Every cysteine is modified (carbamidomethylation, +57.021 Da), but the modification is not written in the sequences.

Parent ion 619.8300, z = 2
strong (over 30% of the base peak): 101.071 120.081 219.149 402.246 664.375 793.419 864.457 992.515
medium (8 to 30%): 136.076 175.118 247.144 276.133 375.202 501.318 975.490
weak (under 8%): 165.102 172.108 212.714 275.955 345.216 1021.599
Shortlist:
  VFQAEYVGAVR - firm
Modified residues: none
Chemical formula: C57H87N15O16
Monoisotopic mass: 1237.6455 Da
Share of listed intensity explained: 96%
Bonds covered: 7 of 10
Annotated peaks: 101.071 -> imm(Q) | 120.081 -> imm(F) | 136.076 -> imm(Y) | 175.118 -> y_1 | 219.149 -> a_2 | 247.144 -> b_2 | 276.133 -> FQ internal | 375.202 -> b_3 | 402.246 -> y_4 | 501.318 -> y_5 | 664.375 -> y_6 | 793.419 -> y_7 | 864.457 -> y_8 | 975.490 -> y_9-17 | 992.515 -> y_9

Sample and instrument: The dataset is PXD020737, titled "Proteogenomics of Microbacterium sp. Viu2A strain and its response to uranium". The sample derives from Microbacterium sp. Sample conditions: strain: Viu2A. Proteins were cut into peptides with trypsin. Acquisition was done on Q Exactive HF.